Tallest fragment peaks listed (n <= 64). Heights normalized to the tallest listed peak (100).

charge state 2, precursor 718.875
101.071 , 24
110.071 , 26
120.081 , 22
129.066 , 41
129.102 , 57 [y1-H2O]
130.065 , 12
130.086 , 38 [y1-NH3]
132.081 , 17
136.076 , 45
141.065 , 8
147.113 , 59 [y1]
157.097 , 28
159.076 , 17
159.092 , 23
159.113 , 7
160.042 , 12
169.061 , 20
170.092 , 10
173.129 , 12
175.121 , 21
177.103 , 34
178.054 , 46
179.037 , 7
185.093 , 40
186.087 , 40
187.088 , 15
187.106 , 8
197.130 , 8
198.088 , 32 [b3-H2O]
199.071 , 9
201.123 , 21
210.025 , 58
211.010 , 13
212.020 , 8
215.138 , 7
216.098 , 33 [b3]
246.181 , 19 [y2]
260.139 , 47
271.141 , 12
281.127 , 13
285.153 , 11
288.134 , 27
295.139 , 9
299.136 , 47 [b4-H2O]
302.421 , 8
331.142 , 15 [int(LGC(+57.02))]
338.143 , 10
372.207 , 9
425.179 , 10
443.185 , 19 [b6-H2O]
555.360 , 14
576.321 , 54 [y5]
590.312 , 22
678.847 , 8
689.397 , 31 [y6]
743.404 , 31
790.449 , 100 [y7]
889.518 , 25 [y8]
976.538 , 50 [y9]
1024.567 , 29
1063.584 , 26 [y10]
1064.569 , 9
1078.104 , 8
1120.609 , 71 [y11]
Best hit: GGTTGSSVTLGC(+57.02)LVK - near certain, 99%
Calculated mass: 1435.7341 Da; Matched intensity: 42%; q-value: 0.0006; Specificity: one end was not made by the enzyme; Residues whose order the peaks leave open: G1-T3, G11-L13

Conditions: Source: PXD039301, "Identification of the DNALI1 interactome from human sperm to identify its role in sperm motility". The sample derives from Homo sapiens. The sample: material: sperm; treatment: IgG control immunoprecipitation; extract: immunoprecipitate, in-gel digest. Digestion: trypsin. Spectrometer: Orbitrap Fusion. Multiply charged fragments may be listed at their singly charged m/z, since the data were charge-deconvoluted.